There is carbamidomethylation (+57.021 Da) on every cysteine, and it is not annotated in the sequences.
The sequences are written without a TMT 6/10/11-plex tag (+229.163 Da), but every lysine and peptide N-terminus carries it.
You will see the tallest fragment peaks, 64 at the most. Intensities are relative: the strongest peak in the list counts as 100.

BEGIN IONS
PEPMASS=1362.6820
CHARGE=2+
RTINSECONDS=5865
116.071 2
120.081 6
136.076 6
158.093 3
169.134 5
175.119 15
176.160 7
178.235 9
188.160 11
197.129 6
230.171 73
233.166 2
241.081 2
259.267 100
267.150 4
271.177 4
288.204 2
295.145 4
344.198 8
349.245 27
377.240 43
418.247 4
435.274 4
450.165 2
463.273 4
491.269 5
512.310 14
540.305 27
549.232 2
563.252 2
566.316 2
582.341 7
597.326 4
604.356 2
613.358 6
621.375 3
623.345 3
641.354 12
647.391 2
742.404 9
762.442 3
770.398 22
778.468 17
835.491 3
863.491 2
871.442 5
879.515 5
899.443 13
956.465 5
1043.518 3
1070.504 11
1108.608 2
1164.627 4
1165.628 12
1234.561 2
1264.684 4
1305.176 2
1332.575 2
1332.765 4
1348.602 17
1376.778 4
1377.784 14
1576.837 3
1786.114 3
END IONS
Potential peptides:
1) FYTEEGNYDIVGNNTPVFFIR - confident, 99%
PTMs: only the fixed ones; Monoisotopic mass: 2723.3434 Da; Backbone bonds with an ion: 15 of 20; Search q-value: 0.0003; Taxon: Bacillus subtilis; Observed mass: 2723.349 Da; Order not shown by the fragments: Y8-D9, I10-V11, G12-N14, P16-V17
Peaks accounted for: 175.119 (y_1) | 288.204 (y_2) | 435.274 (y_3) | 582.341 (y_4) | 778.468 (y_6) | 879.515 (y_7) | 1164.627 (y_10) | 1376.778 (y_12) | 377.240 (b_1) | 540.305 (b_2) | 641.354 (b_3) | 770.398 (b_4) | 899.443 (b_5) | 956.465 (b_6) | 1070.504 (b_7) | 1348.602 (b_9) | 158.093 (y_1-NH3) | 271.177 (y_2-NH3) | 418.247 (y_3-NH3) | 623.345 (b_3-H2O) | 349.245 (a_1) | 512.310 (a_2) | 613.358 (a_3) | 742.404 (a_4) | 871.442 (a_5) | 169.134 (internal-PV-CO) | 197.129 (internal-PV) | 267.150 (internal-FF-CO) | 295.145 (internal-FF) | 344.198 (internal-PVF) | 450.165 (internal-GNYD) | 491.269 (internal-PVFF) | 604.356 (internal-PVFFI) | 120.081 (immonium F) | 136.076 (immonium Y) | 230.171 (cleaved tag)

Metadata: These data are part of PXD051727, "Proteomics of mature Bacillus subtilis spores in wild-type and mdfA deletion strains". organism=Bacillus subtilis PY79. Sample details: strain: PY79; material: mature spores; extract: high pH reversed-phase peptide fraction; fraction: 5. Proteolytic enzyme: trypsin. Spectra from Orbitrap Fusion.